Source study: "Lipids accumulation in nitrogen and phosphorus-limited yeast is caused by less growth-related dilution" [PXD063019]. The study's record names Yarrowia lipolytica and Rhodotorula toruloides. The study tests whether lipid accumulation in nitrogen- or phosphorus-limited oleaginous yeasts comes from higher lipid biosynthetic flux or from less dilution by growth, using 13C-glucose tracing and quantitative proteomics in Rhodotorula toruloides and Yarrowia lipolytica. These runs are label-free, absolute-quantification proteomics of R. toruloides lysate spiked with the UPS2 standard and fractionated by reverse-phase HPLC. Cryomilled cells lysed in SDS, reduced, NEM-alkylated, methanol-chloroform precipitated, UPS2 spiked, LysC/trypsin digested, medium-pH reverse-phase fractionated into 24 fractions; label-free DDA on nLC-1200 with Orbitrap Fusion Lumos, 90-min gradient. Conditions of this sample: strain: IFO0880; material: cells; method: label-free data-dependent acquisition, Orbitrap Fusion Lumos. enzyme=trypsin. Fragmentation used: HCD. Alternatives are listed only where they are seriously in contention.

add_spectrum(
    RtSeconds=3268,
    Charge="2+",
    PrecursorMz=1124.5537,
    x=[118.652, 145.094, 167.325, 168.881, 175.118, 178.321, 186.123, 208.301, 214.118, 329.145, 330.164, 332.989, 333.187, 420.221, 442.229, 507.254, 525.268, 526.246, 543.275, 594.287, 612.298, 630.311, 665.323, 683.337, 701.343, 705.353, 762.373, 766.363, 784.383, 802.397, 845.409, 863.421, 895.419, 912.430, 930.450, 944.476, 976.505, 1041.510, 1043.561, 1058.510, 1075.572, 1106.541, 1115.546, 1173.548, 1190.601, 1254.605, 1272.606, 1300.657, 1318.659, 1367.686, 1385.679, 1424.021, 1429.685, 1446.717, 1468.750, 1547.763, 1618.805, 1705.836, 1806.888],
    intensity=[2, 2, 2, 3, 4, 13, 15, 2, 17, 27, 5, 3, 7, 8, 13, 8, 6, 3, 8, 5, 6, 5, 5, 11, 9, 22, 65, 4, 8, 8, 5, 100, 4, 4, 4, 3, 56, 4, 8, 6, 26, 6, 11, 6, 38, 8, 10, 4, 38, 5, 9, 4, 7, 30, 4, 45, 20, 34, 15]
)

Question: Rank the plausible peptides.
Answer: {"NVDLTSATQQDVITGPTSSSAR": "confident, 99%"}

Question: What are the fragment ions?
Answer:
- 863.42: y9
- 762.37: y8
- 976.51: y10
- 1547.76: y15
- 1318.66: y13
- 1190.60: y12
- 1705.84: y17
- 1446.72: y14
- 329.15: b3
- 1075.57: y11
- 705.35: y7
- 1618.81: y16
- 214.12: b2
- 186.12: a2
- 1806.89: y18
- 442.23: b4
- 683.34: b7-H2O
- 1115.55: precursor-H2O++
- 1272.61: b12
- 701.34: b7
- 1385.68: b13
- 420.22: y4
- 543.28: b5
- 1254.61: b12-H2O
- 784.38: b8-H2O
- 507.25: y5
- 802.40: b8
- 333.19: y3
- 1429.69: y14-NH3
- 1173.55: b11
- 612.30: b6-H2O
- 1058.51: b10
- 525.27: b5-H2O
- 845.41: y9-H2O
- 330.16: DLT internal
- 630.31: b6
- 1367.69: b13-H2O
- 1300.66: y13-H2O
- 175.12: y1
- 930.45: b9
- 526.25: b5-NH3

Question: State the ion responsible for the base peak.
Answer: m/z 863.421 is due to y9, that is, the last 9 residues (TGPTSSSAR), charge 1+.

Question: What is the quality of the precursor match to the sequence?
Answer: Computed m/z 1124.5562, giving -2.2 ppm error.

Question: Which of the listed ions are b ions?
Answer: b2, b3, b4, b5, b6, b7, b8, b9, b10, b11, b12 and b13.